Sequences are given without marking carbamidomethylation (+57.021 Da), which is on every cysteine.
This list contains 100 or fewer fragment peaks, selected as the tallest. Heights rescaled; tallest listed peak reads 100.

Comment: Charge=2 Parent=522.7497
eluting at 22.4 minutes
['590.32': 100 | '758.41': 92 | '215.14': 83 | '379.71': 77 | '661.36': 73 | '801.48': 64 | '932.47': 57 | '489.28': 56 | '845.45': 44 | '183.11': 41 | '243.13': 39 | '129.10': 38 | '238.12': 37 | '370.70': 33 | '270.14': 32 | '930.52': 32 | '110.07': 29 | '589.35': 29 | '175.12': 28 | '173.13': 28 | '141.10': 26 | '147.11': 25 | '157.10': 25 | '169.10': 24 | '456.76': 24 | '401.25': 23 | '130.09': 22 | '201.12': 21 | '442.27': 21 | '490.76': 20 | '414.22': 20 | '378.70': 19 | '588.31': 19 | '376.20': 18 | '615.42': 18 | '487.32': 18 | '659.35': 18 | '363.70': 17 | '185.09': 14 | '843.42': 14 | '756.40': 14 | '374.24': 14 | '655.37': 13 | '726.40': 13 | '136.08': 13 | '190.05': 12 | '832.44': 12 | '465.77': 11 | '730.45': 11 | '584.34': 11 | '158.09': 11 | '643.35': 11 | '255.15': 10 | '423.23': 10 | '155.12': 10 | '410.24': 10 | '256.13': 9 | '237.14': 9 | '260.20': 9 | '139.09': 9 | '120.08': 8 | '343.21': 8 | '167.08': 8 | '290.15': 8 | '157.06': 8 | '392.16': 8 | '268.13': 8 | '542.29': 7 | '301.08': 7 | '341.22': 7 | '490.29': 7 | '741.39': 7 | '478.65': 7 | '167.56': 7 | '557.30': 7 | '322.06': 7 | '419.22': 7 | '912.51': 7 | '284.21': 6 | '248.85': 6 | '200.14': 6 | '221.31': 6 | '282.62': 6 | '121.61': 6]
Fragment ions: y1 +R = 175.12, y3 +AP = 343.21, y4 +V = 442.27, y5 +F = 589.35, y6 +H = 726.40, y6²⁺ = 363.70, b1 +(ac)-M(ox) = 190.05, y1-NH3 = 158.09, y2-NH3 = 255.15, y7-H2O²⁺ = 419.22, b3-CH4SO = 392.16, imm H = 110.07, imm F = 120.08
Assignment: (ac)-M(ox)EHFVAPR - 0.90
Modified residues: acetylation on the N-terminus and oxidation on M1; Chemical formula: C46H69N13O13S; Calculated mass: 1043.4859 Da; Share of listed intensity explained: 11%; Bond coverage: 6 of 7; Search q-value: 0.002; Neutral mass: 1043.485 Da

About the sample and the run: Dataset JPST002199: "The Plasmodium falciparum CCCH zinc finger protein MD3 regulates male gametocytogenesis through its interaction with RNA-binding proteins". Sample conditions: organism: Plasmodium falciparum. Digest: trypsin. Ion dissociation was performed by HCD.